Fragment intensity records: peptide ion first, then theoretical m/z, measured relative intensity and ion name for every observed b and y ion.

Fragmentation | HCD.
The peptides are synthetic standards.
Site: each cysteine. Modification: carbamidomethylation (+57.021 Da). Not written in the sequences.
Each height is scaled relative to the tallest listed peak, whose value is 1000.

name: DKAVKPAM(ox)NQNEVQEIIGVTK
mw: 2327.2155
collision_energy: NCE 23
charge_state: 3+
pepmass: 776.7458
peaks:
  - [244.129, 428, "b(2)+"]
  - [248.160, 571, "y(2)+"]
  - [315.166, 286, "b(3)+"]
  - [404.250, 571, "y(4)+"]
  - [414.235, 571, "b(4)+"]
  - [517.334, 286, "y(5)+"]
  - [542.330, 286, "b(5)+"]
  - [550.282, 286, "b(10)++"]
  - [607.303, 428, "b(11)++"]
  - [630.419, 286, "y(6)+"]
  - [671.825, 857, "b(12)++"]
  - [721.359, 571, "b(13)++"]
  - [759.461, 428, "y(7)+"]
  - [785.388, 286, "b(14)++"]
  - [849.909, 286, "b(15)++"]
  - [887.520, 1000, "y(8)+"]
  - [893.954, 857, "y(16)++"]
  - [906.451, 286, "b(16)++"]
  - [958.001, 428, "y(17)++"]
  - [962.993, 143, "b(17)++"]
  - [986.588, 714, "y(9)+"]
  - [1007.536, 286, "y(18)++"]
  - [1041.038, 143, "b(19)++"]
  - [1043.054, 857, "y(19)++"]
  - [1115.631, 286, "y(10)+"]
  - [1229.674, 428, "y(11)+"]

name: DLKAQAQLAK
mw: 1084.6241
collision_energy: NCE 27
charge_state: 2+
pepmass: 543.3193
peaks:
  - [147.113, 130, "y(1)+"]
  - [218.150, 140, "y(2)+"]
  - [229.118, 60, "b(2)+"]
  - [331.234, 70, "y(3)+"]
  - [357.213, 60, "b(3)+"]
  - [378.206, 50, "b(7)++"]
  - [428.250, 150, "b(4)+"]
  - [429.264, 1000, "y(8)++"]
  - [434.748, 50, "b(8)++"]
  - [459.293, 50, "y(4)+"]
  - [470.267, 20, "b(9)++"]
  - [485.806, 850, "y(9)++"]
  - [530.330, 150, "y(5)+"]
  - [556.309, 60, "b(5)+"]
  - [627.346, 40, "b(6)+"]
  - [658.388, 260, "y(6)+"]
  - [729.425, 970, "y(7)+"]
  - [755.405, 90, "b(7)+"]
  - [857.520, 240, "y(8)+"]
  - [868.489, 90, "b(8)+"]
  - [939.526, 100, "b(9)+"]

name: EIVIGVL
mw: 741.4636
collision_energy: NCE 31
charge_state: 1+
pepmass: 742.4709
peaks:
  - [132.102, 40, "y(1)+"]
  - [231.170, 140, "y(2)+"]
  - [243.134, 890, "b(2)+"]
  - [288.192, 60, "y(3)+"]
  - [342.202, 1000, "b(3)+"]
  - [401.276, 140, "y(4)+"]
  - [455.286, 80, "b(4)+"]
  - [512.308, 350, "b(5)+"]
  - [611.376, 70, "b(6)+"]

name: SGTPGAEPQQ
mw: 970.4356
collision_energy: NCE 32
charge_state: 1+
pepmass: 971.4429
peaks:
  - [147.076, 20, "y(1)+"]
  - [275.135, 90, "y(2)+"]
  - [372.188, 1000, "y(3)+"]
  - [471.220, 20, "b(6)+"]
  - [501.230, 40, "y(4)+"]
  - [572.267, 30, "y(5)+"]
  - [600.262, 70, "b(7)+"]
  - [726.342, 360, "y(7)+"]
  - [825.374, 20, "b(9)+"]
  - [827.389, 20, "y(8)+"]

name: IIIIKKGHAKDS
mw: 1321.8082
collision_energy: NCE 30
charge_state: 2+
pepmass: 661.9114
peaks:
  - [227.175, 910, "b(2)+"]
  - [340.259, 540, "b(3)+"]
  - [349.172, 160, "y(3)+"]
  - [355.270, 20, "b(6)++"]
  - [420.209, 130, "y(4)+"]
  - [435.743, 60, "y(8)++"]
  - [453.344, 60, "b(4)+"]
  - [487.829, 40, "b(9)++"]
  - [492.285, 180, "y(9)++"]
  - [548.827, 1000, "y(10)++"]
  - [551.877, 550, "b(10)++"]
  - [557.268, 70, "y(5)+"]
  - [605.369, 350, "y(11)++"]
  - [609.390, 430, "b(11)++"]
  - [614.289, 230, "y(6)+"]
  - [709.533, 50, "b(6)+"]
  - [742.384, 310, "y(7)+"]
  - [766.555, 40, "b(7)+"]
  - [870.479, 450, "y(8)+"]
  - [903.614, 70, "b(8)+"]
  - [974.651, 130, "b(9)+"]
  - [983.563, 440, "y(9)+"]
  - [1096.647, 560, "y(10)+"]
  - [1209.731, 20, "y(11)+"]

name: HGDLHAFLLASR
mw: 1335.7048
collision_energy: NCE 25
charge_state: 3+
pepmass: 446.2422
peaks:
  - [175.119, 50, "y(1)+"]
  - [195.088, 20, "b(2)+"]
  - [262.151, 40, "y(2)+"]
  - [280.182, 10, "y(5)++"]
  - [280.632, 1000, "b(5)++"]
  - [310.115, 180, "b(3)+"]
  - [316.151, 770, "b(6)++"]
  - [333.188, 230, "y(3)+"]
  - [389.685, 440, "b(7)++"]
  - [423.199, 260, "b(4)+"]
  - [446.272, 500, "y(4)+"]
  - [457.764, 60, "y(8)++"]
  - [502.769, 40, "b(9)++"]
  - [514.306, 110, "y(9)++"]
  - [538.288, 10, "b(10)++"]
  - [559.356, 480, "y(5)+"]
  - [560.258, 130, "b(5)+"]
  - [600.330, 130, "y(11)++"]
  - [631.295, 80, "b(6)+"]
  - [706.425, 450, "y(6)+"]
  - [777.462, 290, "y(7)+"]
  - [778.363, 30, "b(7)+"]
  - [891.447, 10, "b(8)+"]

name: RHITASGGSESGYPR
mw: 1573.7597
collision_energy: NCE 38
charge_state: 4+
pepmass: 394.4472
peaks:
  - [136.589, 30, "y(2)++"]
  - [147.587, 40, "b(2)++"]
  - [175.119, 620, "y(1)+"]
  - [204.129, 80, "b(3)++"]
  - [218.121, 10, "y(3)++"]
  - [254.653, 290, "b(4)++"]
  - [272.172, 1000, "y(2)+"]
  - [290.172, 190, "b(5)++"]
  - [294.167, 550, "b(2)+"]
  - [333.688, 120, "b(6)++"]
  - [362.198, 160, "b(7)++"]
  - [390.709, 110, "b(8)++"]
  - [407.251, 270, "b(3)+"]
  - [434.225, 30, "b(9)++"]
  - [435.235, 240, "y(3)+"]
  - [492.257, 850, "y(4)+"]
  - [508.299, 220, "b(4)+"]
  - [579.289, 620, "y(5)+"]
  - [666.368, 90, "b(6)+"]
  - [708.331, 30, "y(6)+"]
  - [723.390, 110, "b(7)+"]
  - [780.411, 300, "b(8)+"]
  - [867.443, 60, "b(9)+"]

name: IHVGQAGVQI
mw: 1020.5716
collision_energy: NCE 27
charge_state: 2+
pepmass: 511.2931
peaks:
  - [132.102, 180, "y(1)+"]
  - [251.150, 110, "b(2)+"]
  - [260.160, 320, "y(2)+"]
  - [303.672, 40, "b(6)++"]
  - [332.182, 240, "b(7)++"]
  - [350.219, 90, "b(3)+"]
  - [381.716, 170, "b(8)++"]
  - [407.240, 20, "b(4)+"]
  - [445.746, 80, "b(9)++"]
  - [487.287, 20, "y(5)+"]
  - [535.299, 120, "b(5)+"]
  - [606.336, 200, "b(6)+"]
  - [663.357, 1000, "b(7)+"]
  - [762.426, 950, "b(8)+"]
  - [771.436, 10, "y(8)+"]
  - [890.484, 320, "b(9)+"]

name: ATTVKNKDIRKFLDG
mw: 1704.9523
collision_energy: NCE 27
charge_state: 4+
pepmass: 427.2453
peaks:
  - [173.092, 100, "b(2)+"]
  - [191.066, 50, "y(2)+"]
  - [424.753, 1000, "y(7)++"]
  - [429.738, 60, "b(8)++"]
  - [445.258, 30, "y(11)+++"]
  - [478.281, 60, "y(12)+++"]
  - [511.963, 420, "y(13)+++"]
  - [544.314, 10, "b(14)+++"]
  - [545.646, 370, "y(14)+++"]
  - [546.314, 150, "y(9)++"]
  - [603.336, 60, "y(10)++"]
  - [667.383, 150, "y(11)++"]
  - [716.917, 50, "y(12)++"]

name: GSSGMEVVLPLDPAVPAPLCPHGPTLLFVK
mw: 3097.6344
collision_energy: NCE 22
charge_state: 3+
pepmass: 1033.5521
peaks:
  - [420.155, 12, "b(5)+"]
  - [549.197, 37, "b(6)+"]
  - [648.266, 123, "b(7)+"]
  - [739.913, 25, "y(13)++"]
  - [747.334, 173, "b(8)+"]
  - [823.958, 161, "y(15)++"]
  - [860.418, 383, "b(9)+"]
  - [957.537, 247, "y(18)++"]
  - [1015.051, 37, "y(19)++"]
  - [1070.555, 12, "b(11)+"]
  - [1071.593, 12, "y(20)++"]
  - [1120.119, 1000, "y(21)++"]
  - [1176.661, 296, "y(22)++"]
  - [1185.582, 37, "b(12)+"]
  - [1226.195, 198, "y(23)++"]
  - [1275.729, 49, "y(24)++"]
  - [1340.251, 25, "y(25)++"]
  - [1452.740, 37, "b(15)+"]
  - [1646.909, 49, "y(15)+"]

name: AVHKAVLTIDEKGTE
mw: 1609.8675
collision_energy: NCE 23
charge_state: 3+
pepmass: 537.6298
peaks:
  - [148.060, 209, "y(1)+"]
  - [171.113, 116, "b(2)+"]
  - [249.108, 23, "y(2)+"]
  - [303.690, 47, "b(6)++"]
  - [308.172, 47, "b(3)+"]
  - [339.651, 23, "y(6)++"]
  - [360.232, 488, "b(7)++"]
  - [396.193, 279, "y(7)++"]
  - [410.756, 604, "b(8)++"]
  - [434.225, 70, "y(4)+"]
  - [436.267, 23, "b(4)+"]
  - [446.717, 233, "y(8)++"]
  - [467.298, 442, "b(9)++"]
  - [503.259, 70, "y(9)++"]
  - [507.304, 47, "b(5)+"]
  - [524.811, 186, "b(10)++"]
  - [563.267, 209, "y(5)+"]
  - [606.372, 140, "b(6)+"]
  - [652.359, 93, "y(12)++"]
  - [653.380, 47, "b(12)++"]
  - [678.294, 1000, "y(6)+"]
  - [681.891, 23, "b(13)++"]
  - [719.456, 233, "b(7)+"]
  - [720.888, 395, "y(13)++"]
  - [732.414, 140, "b(14)++"]
  - [791.378, 419, "y(7)+"]
  - [820.504, 186, "b(8)+"]
  - [892.426, 256, "y(8)+"]

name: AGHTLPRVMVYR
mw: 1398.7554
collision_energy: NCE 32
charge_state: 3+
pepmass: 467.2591
peaks:
  - [129.066, 20, "b(2)+"]
  - [175.119, 90, "y(1)+"]
  - [266.125, 80, "b(3)+"]
  - [338.182, 20, "y(2)+"]
  - [367.172, 20, "b(4)+"]
  - [437.251, 30, "y(3)+"]
  - [460.760, 180, "y(7)++"]
  - [480.257, 20, "b(5)+"]
  - [482.263, 20, "b(9)++"]
  - [517.302, 250, "y(8)++"]
  - [567.826, 1000, "y(9)++"]
  - [636.356, 100, "y(10)++"]
  - [664.866, 80, "y(11)++"]
  - [667.360, 50, "y(5)+"]

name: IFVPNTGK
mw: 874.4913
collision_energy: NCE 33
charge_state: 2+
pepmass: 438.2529
peaks:
  - [147.113, 50, "y(1)+"]
  - [204.134, 50, "y(2)+"]
  - [258.642, 30, "y(5)++"]
  - [261.160, 360, "b(2)+"]
  - [305.182, 210, "y(3)+"]
  - [419.225, 100, "y(4)+"]
  - [516.278, 1000, "y(5)+"]
  - [615.346, 360, "y(6)+"]
  - [762.414, 90, "y(7)+"]

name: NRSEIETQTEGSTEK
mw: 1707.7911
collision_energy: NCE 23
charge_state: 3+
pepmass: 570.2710
peaks:
  - [147.113, 50, "y(1)+"]
  - [244.117, 10, "b(4)++"]
  - [271.151, 30, "b(2)+"]
  - [276.155, 30, "y(2)+"]
  - [300.659, 40, "b(5)++"]
  - [325.653, 20, "y(6)++"]
  - [358.183, 10, "b(3)+"]
  - [365.180, 220, "b(6)++"]
  - [376.177, 190, "y(7)++"]
  - [377.203, 50, "y(3)+"]
  - [415.704, 360, "b(7)++"]
  - [440.206, 140, "y(8)++"]
  - [464.235, 60, "y(4)+"]
  - [479.733, 180, "b(8)++"]
  - [487.226, 300, "b(4)+"]
  - [490.730, 350, "y(9)++"]
  - [521.257, 710, "y(5)+"]
  - [530.257, 310, "b(9)++"]
  - [555.251, 40, "y(10)++"]
  - [594.778, 50, "b(10)++"]
  - [600.310, 490, "b(5)+"]
  - [611.794, 10, "y(11)++"]
  - [623.289, 20, "b(11)++"]
  - [650.299, 500, "y(6)+"]
  - [717.329, 30, "b(13)++"]
  - [719.831, 40, "y(13)++"]
  - [729.353, 790, "b(6)+"]
  - [751.347, 1000, "y(7)+"]
  - [830.400, 180, "b(7)+"]
  - [879.405, 220, "y(8)+"]
  - [958.459, 140, "b(8)+"]
  - [980.453, 170, "y(9)+"]
  - [1059.506, 20, "b(9)+"]
  - [1109.496, 20, "y(10)+"]